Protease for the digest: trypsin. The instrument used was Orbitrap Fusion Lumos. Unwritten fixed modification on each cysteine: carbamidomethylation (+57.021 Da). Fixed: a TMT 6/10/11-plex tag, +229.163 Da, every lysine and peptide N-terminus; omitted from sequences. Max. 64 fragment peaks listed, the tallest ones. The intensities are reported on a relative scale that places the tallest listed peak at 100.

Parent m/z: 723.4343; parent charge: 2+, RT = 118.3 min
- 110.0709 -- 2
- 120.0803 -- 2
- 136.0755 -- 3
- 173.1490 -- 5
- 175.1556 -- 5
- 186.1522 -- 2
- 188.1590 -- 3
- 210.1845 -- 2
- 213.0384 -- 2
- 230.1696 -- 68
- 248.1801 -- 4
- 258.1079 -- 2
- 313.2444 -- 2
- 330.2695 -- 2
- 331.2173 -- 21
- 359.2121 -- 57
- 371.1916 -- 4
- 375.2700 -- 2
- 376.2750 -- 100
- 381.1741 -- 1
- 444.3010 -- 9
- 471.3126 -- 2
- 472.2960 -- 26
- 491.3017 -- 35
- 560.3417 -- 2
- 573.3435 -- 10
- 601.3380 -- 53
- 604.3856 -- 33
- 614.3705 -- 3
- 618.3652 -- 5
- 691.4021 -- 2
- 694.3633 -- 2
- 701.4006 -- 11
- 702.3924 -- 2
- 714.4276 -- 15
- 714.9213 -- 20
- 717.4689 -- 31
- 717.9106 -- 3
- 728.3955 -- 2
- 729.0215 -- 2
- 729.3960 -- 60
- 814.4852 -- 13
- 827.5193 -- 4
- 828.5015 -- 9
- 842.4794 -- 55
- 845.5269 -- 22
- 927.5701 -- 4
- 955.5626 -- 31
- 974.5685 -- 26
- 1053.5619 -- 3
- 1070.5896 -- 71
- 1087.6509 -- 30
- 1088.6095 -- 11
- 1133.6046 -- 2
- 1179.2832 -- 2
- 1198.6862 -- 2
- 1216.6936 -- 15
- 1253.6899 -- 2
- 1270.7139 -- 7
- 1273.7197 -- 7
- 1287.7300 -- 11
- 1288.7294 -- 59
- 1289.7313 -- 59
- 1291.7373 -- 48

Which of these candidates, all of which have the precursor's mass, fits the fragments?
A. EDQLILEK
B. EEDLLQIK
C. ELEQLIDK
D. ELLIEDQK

Answer: C

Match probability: 99%
Peak identities:
ion	m/z
whole tag	230.1696
int EQ	258.1079
a1	331.2173
b1	359.2121
int LEQ	371.1916
y1	376.2750
a2	444.3010
b2	472.2960
y2	491.3017
a3	573.3435
b3	601.3380
y3	604.3856
a4	701.4006
p-H2O²⁺	714.4276
p-NH3²⁺	714.9213
y4	717.4689
b4	729.3960
a5	814.4852
y5-H2O	827.5193
y5-NH3	828.5015
b5	842.4794
y5	845.5269
a6	927.5701
b6	955.5626
y6	974.5685
b7-NH3	1053.5619
b7	1070.5896
y7	1087.6509